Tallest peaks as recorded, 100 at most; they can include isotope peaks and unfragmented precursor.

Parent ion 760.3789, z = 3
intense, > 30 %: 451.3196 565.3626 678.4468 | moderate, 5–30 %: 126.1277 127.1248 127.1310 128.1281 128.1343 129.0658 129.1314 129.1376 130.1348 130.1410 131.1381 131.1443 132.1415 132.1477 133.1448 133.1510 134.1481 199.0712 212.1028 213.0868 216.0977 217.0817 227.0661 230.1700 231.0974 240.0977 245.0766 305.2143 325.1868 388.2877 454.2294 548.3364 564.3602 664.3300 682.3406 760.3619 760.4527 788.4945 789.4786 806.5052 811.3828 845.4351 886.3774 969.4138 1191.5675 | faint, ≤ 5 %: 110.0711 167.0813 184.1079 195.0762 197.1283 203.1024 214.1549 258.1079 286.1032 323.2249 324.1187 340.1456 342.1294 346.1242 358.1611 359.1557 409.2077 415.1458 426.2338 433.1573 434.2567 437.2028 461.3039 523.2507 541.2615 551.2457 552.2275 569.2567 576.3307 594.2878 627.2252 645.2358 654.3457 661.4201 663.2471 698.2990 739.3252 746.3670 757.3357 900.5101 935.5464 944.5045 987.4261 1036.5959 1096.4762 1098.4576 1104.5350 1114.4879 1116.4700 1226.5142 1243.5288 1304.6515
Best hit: EDLPNLESSEETEQINK(tmtpro) [99%]
Mods: a TMTpro tag on K17
Formula: C89[13C]7H156N22[15N]2O39
Theoretical neutral mass: 2278.1137 Da
Explained intensity: 76%
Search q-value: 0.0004
Organism: Rattus norvegicus
Precursor neutral mass: 2278.115 Da
Ion assignments: 451.32 y1 | 565.36 y2 | 678.45 y3 | 806.51 y4 | 935.55 y5 | 1036.60 y6 | 245.08 b2 | 358.16 b3 | 569.26 b5 | 682.34 b6 | 811.38 b7 | 1114.49 b10 | 1243.53 b11 | 548.34 y2-NH3 | 661.42 y3-NH3 | 788.49 y4-H2O | 789.48 y4-NH3 | 227.07 b2-H2O | 437.20 b4-H2O | 551.25 b5-H2O | 552.23 b5-NH3 | 664.33 b6-H2O | 1096.48 b10-H2O | 1226.51 b11-NH3 | 217.08 a2 | 541.26 a5 | 654.35 a6 | 184.11 internal PN-CO | 203.10 internal ET-CO | 212.10 internal PN | 213.09 internal ET-H2O | 231.10 internal ET | 240.10 internal EQ-H2O | 258.11 internal EQ | 325.19 internal LPN | 346.12 internal SEE | 359.16 internal TEQ | 433.16 internal ESSE | 454.23 internal PNLE | 305.21 tag ion | 126.13 reporter ion | 127.12 reporter ion | 127.13 reporter ion | 128.13 reporter ion | 128.13 reporter ion | 129.13 reporter ion | 129.14 reporter ion | 130.13 reporter ion | 130.14 reporter ion | 131.14 reporter ion | 131.14 reporter ion | 132.14 reporter ion | 132.15 reporter ion | 133.14 reporter ion | 133.15 reporter ion | 134.15 reporter ion

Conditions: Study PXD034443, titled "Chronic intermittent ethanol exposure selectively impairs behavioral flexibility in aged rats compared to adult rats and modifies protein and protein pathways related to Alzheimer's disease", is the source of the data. The analysed material came from Rattus norvegicus. The sample: material: hippocampus; time: young adult (8 weeks old at start); tmt mix: ethanol gavage and water gavage rats; fraction: 23. Proteins were proteolysed with trypsin. Source instrument: Q Exactive HF.